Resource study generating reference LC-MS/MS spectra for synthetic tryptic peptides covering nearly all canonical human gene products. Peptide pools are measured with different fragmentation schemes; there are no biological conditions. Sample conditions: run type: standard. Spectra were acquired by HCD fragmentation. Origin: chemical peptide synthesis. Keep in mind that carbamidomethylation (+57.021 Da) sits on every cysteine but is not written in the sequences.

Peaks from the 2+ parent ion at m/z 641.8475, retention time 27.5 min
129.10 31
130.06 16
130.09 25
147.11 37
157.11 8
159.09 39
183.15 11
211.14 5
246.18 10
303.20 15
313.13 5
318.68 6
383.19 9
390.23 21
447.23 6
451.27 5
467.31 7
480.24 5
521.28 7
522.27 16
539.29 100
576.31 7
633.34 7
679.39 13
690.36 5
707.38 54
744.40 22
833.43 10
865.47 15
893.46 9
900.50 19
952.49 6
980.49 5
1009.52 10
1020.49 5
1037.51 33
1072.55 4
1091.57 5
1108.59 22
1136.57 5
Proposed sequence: RPLGDPAWSGVK - 99%
PTMs: none; Formula: C58H91N17O16; Monoisotopic mass: 1281.6830 Da; Intensity explained: 88%; Precursor neutral mass: 1281.680 Da; Residues whose order the peaks leave open: R1-D5
What each peak is: y1-H2O 129.10 | y1-NH3 130.09 | y1 147.11 | W immonium 159.09 | internal PL-CO 183.15 | internal PL 211.14 | y2 246.18 | y3 303.20 | b6 2+ 318.68 | internal PLGD 383.19 | y4 390.23 | b8 2+ 447.23 | internal PLGDP 480.24 | b5-H2O 521.28 | b5-NH3 522.27 | b5 539.29 | y5 576.31 | precursor-NH3 2+ 633.34 | a7 679.39 | b7-NH3 690.36 | b7 707.38 | y7 744.40 | a8 865.47 | b8 893.46 | a9 952.49 | b9 980.49 | a10 1009.52 | b10-NH3 1020.49 | b10 1037.51 | a11 1108.59 | b11 1136.57